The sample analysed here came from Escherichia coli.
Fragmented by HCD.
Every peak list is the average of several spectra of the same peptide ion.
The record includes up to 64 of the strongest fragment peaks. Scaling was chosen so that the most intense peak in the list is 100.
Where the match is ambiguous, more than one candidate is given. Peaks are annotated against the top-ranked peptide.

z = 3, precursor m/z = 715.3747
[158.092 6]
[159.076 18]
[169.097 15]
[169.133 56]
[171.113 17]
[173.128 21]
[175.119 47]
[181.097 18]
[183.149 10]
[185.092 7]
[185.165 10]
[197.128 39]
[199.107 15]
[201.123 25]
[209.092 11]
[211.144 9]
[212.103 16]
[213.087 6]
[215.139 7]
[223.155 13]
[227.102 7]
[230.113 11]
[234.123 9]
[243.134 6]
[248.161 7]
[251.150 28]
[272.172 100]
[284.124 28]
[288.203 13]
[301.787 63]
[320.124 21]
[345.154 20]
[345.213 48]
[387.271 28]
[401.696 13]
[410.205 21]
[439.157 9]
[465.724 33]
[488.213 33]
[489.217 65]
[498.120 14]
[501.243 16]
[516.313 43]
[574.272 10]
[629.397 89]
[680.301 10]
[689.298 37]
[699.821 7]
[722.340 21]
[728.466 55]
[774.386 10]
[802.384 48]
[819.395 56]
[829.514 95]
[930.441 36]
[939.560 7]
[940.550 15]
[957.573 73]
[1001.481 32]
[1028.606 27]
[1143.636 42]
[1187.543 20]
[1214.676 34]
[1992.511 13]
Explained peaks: 175.12 is y1+; 288.20 is y2+; 387.27 is y3+; 516.31 is y4+; 629.40 is y5+; 728.47 is y6+; 829.51 is y7+; 957.57 is y8+; 1028.61 is y9+; 1143.64 is y10+; 1214.68 is y11+; 251.15 is b2+; 574.27 is b5+; 689.30 is b6+; 345.15 is b6++; 802.38 is b7+; 401.70 is b7++; 930.44 is b8+; 465.72 is b8++; 1001.48 is b9+; 501.24 is b9++; 1187.54 is b11+; 158.09 is y1-NH3+; 939.56 is y8-H2O+; 940.55 is y8-NH3+; 699.82 is b13-H2O++; 223.16 is a2+; 774.39 is a7+; 173.13 is internal-TV-CO; 201.12 is internal-TV; 212.10 is internal-QT-H2O; 215.14 is internal-LE-CO; 230.11 is internal-QT; 243.13 is internal-LE; 439.16 is internal-GHED
Shortlist:
1. LHGHEDLQAN(+0.98)AQTVLEVLR (99%)
Mods: deamidation on N10 | Elemental formula: C92H150N28O31 | Intensity explained: 57% | Bond coverage: 15 of 18 | Residues the ladder does not order: L1-H2, G3-E5